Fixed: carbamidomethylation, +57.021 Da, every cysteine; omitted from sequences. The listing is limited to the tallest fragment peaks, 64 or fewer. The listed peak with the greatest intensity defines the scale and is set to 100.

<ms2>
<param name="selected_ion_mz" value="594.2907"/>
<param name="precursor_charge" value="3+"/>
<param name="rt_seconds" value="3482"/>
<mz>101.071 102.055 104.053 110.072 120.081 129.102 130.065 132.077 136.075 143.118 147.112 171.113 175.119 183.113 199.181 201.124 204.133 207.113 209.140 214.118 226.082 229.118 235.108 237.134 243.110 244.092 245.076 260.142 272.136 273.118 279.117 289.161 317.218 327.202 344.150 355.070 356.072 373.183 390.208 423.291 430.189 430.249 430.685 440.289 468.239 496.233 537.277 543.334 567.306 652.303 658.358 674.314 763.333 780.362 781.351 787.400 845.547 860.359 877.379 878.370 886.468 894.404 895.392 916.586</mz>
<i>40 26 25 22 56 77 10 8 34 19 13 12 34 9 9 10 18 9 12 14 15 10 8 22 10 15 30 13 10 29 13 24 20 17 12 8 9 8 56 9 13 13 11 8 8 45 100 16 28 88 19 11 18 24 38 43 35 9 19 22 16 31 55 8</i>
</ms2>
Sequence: MKGLIDEVN[Deamidated]QDFTNR, low, 60%; or MKGLIDEVNQ[Deamidated]DFTNR, very low, 35%
The peaks do not settle the modification site.
Species: Homo sapiens
Assignments (top candidate): 101.071: imm. Q | 102.055: imm. E | 104.053: imm. M | 120.081: imm. F | 143.118: int. GL-CO | 171.113: int. GL | 175.119: y1 | 201.124: int. ID-CO | 207.113: b4-NH3²⁺ | 229.118: int. ID | 244.092: int. N[Deamidated]Q | 245.076: int. DE | 260.142: b2 | 272.136: y2-NH3 | 289.161: y2 | 373.183: y3-NH3 | 390.208: y3 | 430.249: b4 | 537.277: y4 | 543.334: b5 | 652.303: y5 | 658.358: b6 | 763.333: y6-NH3 | 780.362: y6 | 787.400: b7 | 877.379: y7-H2O | 878.370: y7-NH3 | 886.468: b8 | 895.392: y7

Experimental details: The sample material stems from Homo sapiens. Experimental condition: material: ejaculated spermatozoa. For digestion, trypsin was used. Fragmented using HCD.